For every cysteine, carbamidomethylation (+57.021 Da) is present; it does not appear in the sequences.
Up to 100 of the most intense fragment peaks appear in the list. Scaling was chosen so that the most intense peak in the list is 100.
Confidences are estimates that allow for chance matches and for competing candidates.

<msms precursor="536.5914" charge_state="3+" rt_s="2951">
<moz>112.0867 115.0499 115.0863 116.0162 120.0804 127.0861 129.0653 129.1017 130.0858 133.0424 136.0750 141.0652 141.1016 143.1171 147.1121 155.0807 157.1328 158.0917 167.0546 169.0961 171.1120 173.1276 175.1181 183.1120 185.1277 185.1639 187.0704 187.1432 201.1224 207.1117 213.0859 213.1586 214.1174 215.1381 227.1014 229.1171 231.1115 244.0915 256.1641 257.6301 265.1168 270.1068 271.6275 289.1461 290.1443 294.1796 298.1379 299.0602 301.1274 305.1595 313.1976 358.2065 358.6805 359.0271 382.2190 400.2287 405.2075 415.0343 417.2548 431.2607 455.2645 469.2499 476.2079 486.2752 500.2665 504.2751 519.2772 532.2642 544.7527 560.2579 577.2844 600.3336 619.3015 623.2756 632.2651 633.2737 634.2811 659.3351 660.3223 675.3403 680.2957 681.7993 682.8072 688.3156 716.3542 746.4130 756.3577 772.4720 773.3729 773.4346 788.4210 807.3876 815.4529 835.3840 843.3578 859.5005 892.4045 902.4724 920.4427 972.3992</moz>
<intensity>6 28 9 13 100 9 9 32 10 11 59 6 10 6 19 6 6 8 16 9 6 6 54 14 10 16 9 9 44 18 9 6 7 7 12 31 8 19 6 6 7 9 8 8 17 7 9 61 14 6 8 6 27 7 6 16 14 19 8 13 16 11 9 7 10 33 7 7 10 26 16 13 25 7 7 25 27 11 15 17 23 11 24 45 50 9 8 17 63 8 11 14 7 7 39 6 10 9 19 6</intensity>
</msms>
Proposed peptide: RGVSCQFGPDVTER (0.99)
PTMs: only the fixed ones | Theoretical neutral mass: 1606.7522 Da | Error: +0.1 ppm | Intensity explained: 36% | Protein's organism: Sparus aurata
Peak annotations: 120.0804 imm(F); 773.3729 y7; 175.1181 y1; 716.3542 y6; 688.3156 b6; 504.2751 y4; 358.6805 y6++; 560.2579 b5; 619.3015 y5; 920.4427 y8; 400.2287 b4; 660.3223 a6; 807.3876 a7; 405.2075 y3; 133.0424 imm(C(cam)); 892.4045 b8; 270.1068 int(GPD); 158.0917 y1-NH3; 313.1976 b3; 271.6275 b5-H2O++; 532.2642 a5; 835.3840 b7; 112.0867 imm(R-NH3); 382.2190 b4-H2O

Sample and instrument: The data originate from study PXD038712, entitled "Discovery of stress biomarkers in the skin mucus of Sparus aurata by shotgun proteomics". This sample is of Sparus aurata origin. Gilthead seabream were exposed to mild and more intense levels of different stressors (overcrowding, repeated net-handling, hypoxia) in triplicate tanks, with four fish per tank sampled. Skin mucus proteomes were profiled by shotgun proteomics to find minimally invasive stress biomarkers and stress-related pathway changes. Sample conditions: material: skin mucus; treatment: repeated net-handling. Protein digestion was performed with trypsin. Instrument | Q Exactive.